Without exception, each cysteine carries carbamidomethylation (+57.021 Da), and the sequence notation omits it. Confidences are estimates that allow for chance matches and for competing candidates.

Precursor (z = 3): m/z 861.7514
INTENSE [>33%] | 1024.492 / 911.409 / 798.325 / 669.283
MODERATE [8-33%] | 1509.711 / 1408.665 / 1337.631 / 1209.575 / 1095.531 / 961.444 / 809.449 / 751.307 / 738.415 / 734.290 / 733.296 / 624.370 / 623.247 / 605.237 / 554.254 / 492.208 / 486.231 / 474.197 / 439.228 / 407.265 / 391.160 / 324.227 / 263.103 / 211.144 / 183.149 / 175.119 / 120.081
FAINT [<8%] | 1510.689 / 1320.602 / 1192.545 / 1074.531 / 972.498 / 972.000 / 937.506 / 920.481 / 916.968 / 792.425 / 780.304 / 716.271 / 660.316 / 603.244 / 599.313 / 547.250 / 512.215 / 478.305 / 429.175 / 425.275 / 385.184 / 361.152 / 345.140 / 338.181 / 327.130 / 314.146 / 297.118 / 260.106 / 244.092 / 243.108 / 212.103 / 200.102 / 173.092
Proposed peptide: FN[+0.9840]QTMQPLLTAQNALLEDDTYR
Posterior probability: 95%
Elemental formula: C112H175N29O39S
Theoretical neutral mass: 2582.2323 Da
Precursor mass error: +0.0 ppm
Matched intensity: 84%
Backbone bonds with an ion: 19 of 21
Organism: Homo sapiens
Precursor neutral mass: 2582.232 Da
Order taken from the database: F1-N2, P7-L8
Ions assigned: y1+ +R 175.119 | y2+ +Y 338.181 | y3+ +T 439.228 | y4+ +D 554.254 | y5+ +D 669.283 | y6+ +E 798.325 | y7+ +L 911.409 | y8+ +L 1024.492 | y9+ +A 1095.531 | y10+ +N 1209.575 | y11+ +Q 1337.631 | y12+ +A 1408.665 | y13+ +T 1509.711 | y16++ +PLL 916.968 | b2+ +FN[+0.9840] 263.103 | b3+ +Q 391.160 | b4+ +T 492.208 | b5+ +M 623.247 | b6+ +Q 751.307 | b8+ +PL 961.444 | b9+ +L 1074.531 | y10-NH3+ 1192.545 | y11-NH3+ 1320.602 | y11-H2O++ 660.316 | y17-H2O++ 972.000 | b4-H2O+ 474.197 | b5-H2O+ 605.237 | b6-H2O+ 733.296 | internal TA 173.092 | internal PL-CO 183.149 | internal AQ 200.102 | internal PL 211.144 | internal QN 243.108 | internal N[+0.9840]Q 244.092 | internal MQ 260.106 | internal AQN 314.146 | internal PLL 324.227 | internal N[+0.9840]QT-H2O 327.130 | internal N[+0.9840]QT 345.140 | internal QTM 361.152 | internal AQNA 385.184 | internal PLLT 425.275 | internal PLLTAQ 624.370 | imm(F) 120.081 | y17-H2O++ isotope 972.498

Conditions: Organism: Homo sapiens. Proteins were cut into peptides with trypsin. Peptides were fragmented with HCD.